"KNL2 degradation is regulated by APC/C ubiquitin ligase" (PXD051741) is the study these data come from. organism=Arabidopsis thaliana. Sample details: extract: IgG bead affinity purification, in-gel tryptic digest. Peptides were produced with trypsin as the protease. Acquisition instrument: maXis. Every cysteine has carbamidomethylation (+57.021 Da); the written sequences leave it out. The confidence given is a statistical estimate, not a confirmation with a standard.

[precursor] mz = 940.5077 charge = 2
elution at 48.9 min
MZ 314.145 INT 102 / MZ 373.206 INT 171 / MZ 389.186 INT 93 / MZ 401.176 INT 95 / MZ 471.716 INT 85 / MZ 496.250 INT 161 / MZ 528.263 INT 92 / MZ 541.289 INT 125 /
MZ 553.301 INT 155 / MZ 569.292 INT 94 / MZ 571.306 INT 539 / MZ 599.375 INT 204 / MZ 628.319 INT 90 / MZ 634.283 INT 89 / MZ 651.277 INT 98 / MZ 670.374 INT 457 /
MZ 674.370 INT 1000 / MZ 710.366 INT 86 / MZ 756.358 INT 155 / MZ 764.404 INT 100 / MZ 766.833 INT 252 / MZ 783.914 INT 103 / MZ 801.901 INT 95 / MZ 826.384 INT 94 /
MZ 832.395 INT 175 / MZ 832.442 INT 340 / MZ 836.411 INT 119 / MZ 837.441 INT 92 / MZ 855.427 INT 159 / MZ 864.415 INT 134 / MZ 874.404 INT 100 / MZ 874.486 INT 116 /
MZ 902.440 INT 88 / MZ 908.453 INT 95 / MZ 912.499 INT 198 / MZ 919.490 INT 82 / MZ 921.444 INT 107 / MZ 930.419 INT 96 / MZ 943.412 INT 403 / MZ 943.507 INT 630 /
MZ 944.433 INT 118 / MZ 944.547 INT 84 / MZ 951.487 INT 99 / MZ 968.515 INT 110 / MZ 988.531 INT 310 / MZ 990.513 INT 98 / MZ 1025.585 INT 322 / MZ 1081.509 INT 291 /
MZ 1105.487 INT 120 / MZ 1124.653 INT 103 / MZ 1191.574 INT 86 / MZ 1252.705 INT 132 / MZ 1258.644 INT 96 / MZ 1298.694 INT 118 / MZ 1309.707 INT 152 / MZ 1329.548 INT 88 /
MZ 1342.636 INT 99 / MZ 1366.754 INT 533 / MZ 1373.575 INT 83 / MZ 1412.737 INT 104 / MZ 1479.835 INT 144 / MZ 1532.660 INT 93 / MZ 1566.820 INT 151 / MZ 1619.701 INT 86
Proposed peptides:
1. ANQSINQVIEIVPTPEK, 99%
Mods: none
Molecular formula: C82H138N22O28
Error: -2.3 ppm
Intensity explained: 34%
Bond coverage: 10 of 16
Measured neutral mass: 1879.001 Da
Residues whose order the peaks leave open: A1-Q3, E10-I11, P13-T14, P15-K17
Assignments:
ion	m/z
b3	314.15
y3	373.21
b4	401.18
b5-H2O	496.25
y5-H2O	553.30
y5	571.31
y6	670.37
b7	756.36
b8	855.43
y8	912.50
b9-NH3	951.49
b9	968.52
y9	1025.59
y10	1124.65
y11	1252.71
b12	1309.71
y12	1366.75
y13	1479.84